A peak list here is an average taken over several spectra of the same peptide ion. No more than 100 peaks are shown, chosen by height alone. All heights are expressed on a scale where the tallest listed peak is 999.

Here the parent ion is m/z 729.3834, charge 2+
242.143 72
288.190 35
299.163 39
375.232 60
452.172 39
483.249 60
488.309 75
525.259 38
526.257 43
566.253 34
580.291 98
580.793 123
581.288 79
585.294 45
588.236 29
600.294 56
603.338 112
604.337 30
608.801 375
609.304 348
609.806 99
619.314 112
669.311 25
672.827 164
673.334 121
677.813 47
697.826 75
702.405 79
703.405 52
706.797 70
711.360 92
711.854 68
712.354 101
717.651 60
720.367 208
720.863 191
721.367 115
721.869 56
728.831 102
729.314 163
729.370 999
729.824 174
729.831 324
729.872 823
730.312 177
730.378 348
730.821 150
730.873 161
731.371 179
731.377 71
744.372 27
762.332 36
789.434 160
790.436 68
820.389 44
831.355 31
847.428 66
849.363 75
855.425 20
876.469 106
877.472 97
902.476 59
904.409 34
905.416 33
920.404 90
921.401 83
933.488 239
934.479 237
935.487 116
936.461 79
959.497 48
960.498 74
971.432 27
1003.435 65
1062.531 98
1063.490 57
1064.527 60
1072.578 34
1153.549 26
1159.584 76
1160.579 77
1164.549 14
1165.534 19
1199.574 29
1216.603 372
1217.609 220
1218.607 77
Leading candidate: LQGPEGSSVDLSIR (confidence 99%)
Modifications: none
Chemical formula: C61H104N18O23
Theoretical neutral mass: 1456.7522 Da
Intensity explained: 68%
Backbone bonds with an ion: 11 of 13
Order taken from the database: S12-R14
Annotation: 242.14 = b2; 299.16 = b3; 375.23 = y3; 488.31 = y4; 525.26 = b5; 580.29 = y11++; 580.79 = y11++ isotope; 581.29 = y11++ 2nd isotope; 600.29 = y12-NH3++; 603.34 = y5; 604.34 = y5 isotope; 608.80 = y12++; 609.30 = y12++ isotope; 609.81 = y12++ 2nd isotope; 669.31 = b7; 672.83 = y13++; 673.33 = y13++ isotope; 702.41 = y6; 703.41 = y6 isotope; 720.37 = prec-H2O++; 720.86 = prec-H2O++ isotope; 721.37 = prec-H2O++ 2nd isotope; 721.87 = prec-H2O++ 3rd isotope; 729.37 = prec++; 729.87 = prec++ isotope; 730.38 = prec++ 2nd isotope; 730.87 = prec++ 3rd isotope; 789.43 = y7; 790.44 = y7 isotope; 855.43 = b9; 876.47 = y8; 877.47 = y8 isotope; 933.49 = y9; 934.48 = y9 isotope; 935.49 = y9 2nd isotope; 1062.53 = y10; 1159.58 = y11; 1160.58 = y11 isotope; 1199.57 = y12-NH3; 1216.60 = y12; 1217.61 = y12 isotope; 1218.61 = y12 2nd isotope

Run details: Organism: Zea mays. Spectra were acquired by CID fragmentation.